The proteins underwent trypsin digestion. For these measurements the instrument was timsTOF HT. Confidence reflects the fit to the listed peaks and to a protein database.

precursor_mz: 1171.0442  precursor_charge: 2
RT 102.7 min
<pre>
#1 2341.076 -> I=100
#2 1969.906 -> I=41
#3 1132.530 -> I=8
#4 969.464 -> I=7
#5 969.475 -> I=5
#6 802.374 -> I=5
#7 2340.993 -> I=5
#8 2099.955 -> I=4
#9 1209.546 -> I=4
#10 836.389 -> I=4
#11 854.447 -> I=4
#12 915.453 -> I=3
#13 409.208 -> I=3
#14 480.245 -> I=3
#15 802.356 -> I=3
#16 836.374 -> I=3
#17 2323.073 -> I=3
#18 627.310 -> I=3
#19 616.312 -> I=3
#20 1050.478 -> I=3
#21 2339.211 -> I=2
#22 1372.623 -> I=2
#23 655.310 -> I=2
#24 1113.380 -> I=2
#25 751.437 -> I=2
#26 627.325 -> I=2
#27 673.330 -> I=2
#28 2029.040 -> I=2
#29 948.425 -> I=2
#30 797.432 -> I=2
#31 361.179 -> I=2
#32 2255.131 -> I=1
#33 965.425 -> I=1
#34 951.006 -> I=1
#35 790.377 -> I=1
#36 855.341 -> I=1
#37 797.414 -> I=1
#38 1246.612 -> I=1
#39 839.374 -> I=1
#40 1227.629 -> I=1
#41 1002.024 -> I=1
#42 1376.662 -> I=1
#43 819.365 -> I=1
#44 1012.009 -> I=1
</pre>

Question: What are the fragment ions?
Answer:
y3+	409.208
y4+	480.245
y5+	627.310
y7+	797.414
y8+	854.447
y9+	969.464
y10+	1132.530
y12+	1376.662
y17+	1969.906
b6+	673.330
b7+	836.389
b8+	965.425
b10+	1209.546
b11+	1372.623
y11-H2O+	1227.629
b6-H2O+	655.310
parent+	2341.076

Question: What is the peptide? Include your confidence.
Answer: ELEPFGYEMLYDGGLFAFDK (99%)